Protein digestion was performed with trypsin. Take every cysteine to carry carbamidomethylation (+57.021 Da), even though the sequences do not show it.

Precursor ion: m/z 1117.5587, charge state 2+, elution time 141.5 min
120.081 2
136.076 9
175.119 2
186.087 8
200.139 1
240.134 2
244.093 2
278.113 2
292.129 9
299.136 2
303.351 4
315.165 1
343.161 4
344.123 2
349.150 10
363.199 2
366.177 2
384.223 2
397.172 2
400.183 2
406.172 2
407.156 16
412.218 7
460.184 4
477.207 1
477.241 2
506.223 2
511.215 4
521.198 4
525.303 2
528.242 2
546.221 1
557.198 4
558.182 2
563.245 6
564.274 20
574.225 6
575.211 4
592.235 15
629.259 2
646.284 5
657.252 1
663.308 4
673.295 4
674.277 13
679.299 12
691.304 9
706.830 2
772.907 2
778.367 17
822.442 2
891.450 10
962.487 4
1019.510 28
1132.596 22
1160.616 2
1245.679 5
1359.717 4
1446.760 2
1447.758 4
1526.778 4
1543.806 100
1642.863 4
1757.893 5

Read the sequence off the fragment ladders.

Precursor m/z 1117.5587 at 2+ works out to 2233.103 Da neutral mass.

y series from the C-terminal end, starting value H2O + H+ (19.018):
y1 175.119: +156.101 = R
y3 363.199: +188.080 = a gap that could be G + M, or S + T
y4 477.241: +114.042 = N
y5 564.274: +87.033 = S
y6 679.299: +115.025 = D
y7 778.367: +99.068 = V
y8 891.450: +113.083 = L/I
y9 962.487: +71.037 = A
y10 1019.510: +57.023 = G
y11 1132.596: +113.086 = L/I
y12 1245.679: +113.083 = L/I
y13 1359.717: +114.038 = N
y14 1446.760: +87.043 = S
y15 1543.806: +97.046 = P
y16 1642.863: +99.057 = V
What remains between the final y ion and the whole peptide (MH+)? 591.25 = an unassigned stretch

From the N-terminus, the b series, with one proton (1.007) as its origin:
b2 186.087: +185.080 = a gap that could be A + N, or G + Q
b3 349.150: +163.063 = Y
b4 477.207: +128.057 = Q
b5 592.235: +115.028 = D
b6 691.304: +99.069 = V

Sequence with mass gaps: [gap 185.080]YQDVPSNLLGALVDSN[gap 188.080]R. Any L could be I.

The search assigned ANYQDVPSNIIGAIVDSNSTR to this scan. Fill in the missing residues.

185.080 = AN (calculated 185.080)
188.080 = ST (calculated 188.080)
Total: 2233.097 Da calculated, 2233.103 Da from the precursor.

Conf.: confident, 99%
Ion assignments: 136.076: imm(Y) | 175.119: y_1 | 186.087: b_2 | 244.093: internal QD | 278.113: internal NY | 292.129: internal YQ | 299.136: internal PSN | 315.165: internal SNI | 343.161: internal QDV | 349.150: b_3 | 363.199: y_3 | 406.172: internal NYQ | 407.156: internal YQD | 412.218: internal PSNI | 460.184: b_4-NH3 | 477.207: b_4 | 477.241: y_4 | 506.223: internal YQDV | 521.198: internal NYQD | 525.303: internal PSNII | 564.274: y_5 | 574.225: b_5-H2O | 575.211: b_5-NH3 | 592.235: b_5 | 663.308: a_6 | 673.295: b_6-H2O | 674.277: b_6-NH3 | 679.299: y_6 | 691.304: b_6 | 778.367: y_7 | 891.450: y_8 | 962.487: y_9 | 1019.510: y_10 | 1132.596: y_11 | 1245.679: y_12 | 1359.717: y_13 | 1446.760: y_14 | 1526.778: y_15-NH3 | 1543.806: y_15 | 1642.863: y_16